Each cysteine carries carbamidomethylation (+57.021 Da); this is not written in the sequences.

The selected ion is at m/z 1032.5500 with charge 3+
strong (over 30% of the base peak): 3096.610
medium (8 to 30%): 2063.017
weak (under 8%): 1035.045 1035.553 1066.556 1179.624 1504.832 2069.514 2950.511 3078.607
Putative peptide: QLLLT(-h2o)ADDRVNPCIGGVILFHETLYQK
Conf.: 0.10
Alternative assignments: QLLLTADD(-h2o)RVNPCIGGVILFHETLYQK (prob. 0.05); QLLLTAD(-h2o)DRVNPCIGGVILFHETLYQK (prob. 0.05); QLLLTADDRVNPCIGGVILFHET(-h2o)LYQK (prob. 0.05); something else (prob. 0.75)
Positional isomers that this scan does not fully resolve.
Observed mass: 3094.628 Da
Annotated peaks (best match):
m/z 1035.553: y18-H2O^2+
m/z 1504.832: y13
m/z 2950.511: y26-NH3

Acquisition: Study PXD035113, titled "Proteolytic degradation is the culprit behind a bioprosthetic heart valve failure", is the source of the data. The sample originates from Homo sapiens. The peptides come from proteins digested with trypsin. Instrument = maXis.